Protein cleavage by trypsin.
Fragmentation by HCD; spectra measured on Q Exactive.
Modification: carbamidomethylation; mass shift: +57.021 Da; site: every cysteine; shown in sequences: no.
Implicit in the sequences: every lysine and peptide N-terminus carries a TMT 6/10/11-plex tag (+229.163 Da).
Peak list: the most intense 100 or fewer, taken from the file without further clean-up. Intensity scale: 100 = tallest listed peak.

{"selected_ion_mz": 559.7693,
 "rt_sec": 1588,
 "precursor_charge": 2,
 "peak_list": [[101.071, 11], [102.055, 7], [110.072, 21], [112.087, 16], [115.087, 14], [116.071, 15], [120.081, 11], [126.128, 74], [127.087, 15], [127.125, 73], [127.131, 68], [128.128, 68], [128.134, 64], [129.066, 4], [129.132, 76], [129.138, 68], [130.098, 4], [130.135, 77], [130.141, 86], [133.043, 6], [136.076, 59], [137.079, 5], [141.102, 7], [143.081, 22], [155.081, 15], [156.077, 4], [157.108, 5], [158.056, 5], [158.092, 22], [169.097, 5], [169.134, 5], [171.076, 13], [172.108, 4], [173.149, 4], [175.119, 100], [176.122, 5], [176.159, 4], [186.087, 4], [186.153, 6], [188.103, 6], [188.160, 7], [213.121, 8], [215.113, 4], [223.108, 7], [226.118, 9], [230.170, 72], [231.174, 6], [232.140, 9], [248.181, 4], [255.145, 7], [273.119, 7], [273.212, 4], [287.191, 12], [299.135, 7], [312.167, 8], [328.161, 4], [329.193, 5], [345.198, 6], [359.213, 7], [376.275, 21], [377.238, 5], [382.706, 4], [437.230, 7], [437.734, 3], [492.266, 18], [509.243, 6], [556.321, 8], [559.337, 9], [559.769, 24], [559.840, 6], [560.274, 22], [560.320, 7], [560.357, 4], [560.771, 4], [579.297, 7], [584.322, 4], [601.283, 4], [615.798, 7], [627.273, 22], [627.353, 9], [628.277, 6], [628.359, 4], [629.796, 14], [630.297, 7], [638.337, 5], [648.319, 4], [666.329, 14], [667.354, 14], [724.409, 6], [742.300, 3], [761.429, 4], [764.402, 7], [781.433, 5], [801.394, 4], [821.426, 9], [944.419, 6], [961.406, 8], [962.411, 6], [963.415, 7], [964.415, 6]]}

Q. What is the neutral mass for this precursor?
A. The expression (m/z − 1.00728) × 2 evaluates to 1117.524 Da.

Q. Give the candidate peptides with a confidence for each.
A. FDSSYDR (confidence 99%)

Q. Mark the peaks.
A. Imm-R-NH3 112.09 | Imm-F 120.08 | reporter ion 126.13 | reporter ion 127.13 | reporter ion 127.13 | reporter ion 128.13 | reporter ion 128.13 | reporter ion 129.13 | reporter ion 129.14 | reporter ion 130.14 | reporter ion 130.14 | Imm-Y 136.08 | Imm-Y M+1 137.08 | y1-H2O 157.11 | y1-NH3 158.09 | y1 175.12 | y1 M+1 176.12 | intact tag 230.17 | intact tag M+1 231.17 | y2-NH3 273.12 | b1 377.24 | b2 492.27 | precursor++ 559.77 | precursor++ M+1 560.27 | precursor++ M+2 560.77 | b3 579.30 | y5 627.27 | y5 M+1 628.28 | a4 638.34 | b4-H2O 648.32 | b4 666.33 | y6 742.30 | b6 944.42

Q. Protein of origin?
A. Peptidyl-prolyl cis-trans isomerase FKBP9 (FKBP9, O95302), residues 71 to 77; the same sequence is also encoded elsewhere (other genes: 1).

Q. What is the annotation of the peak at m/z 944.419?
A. The signal at m/z 944.419 corresponds to b6, namely the first 6 residues (FDSSYD), charge 1+.

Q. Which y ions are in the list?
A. y1, y5 and y6.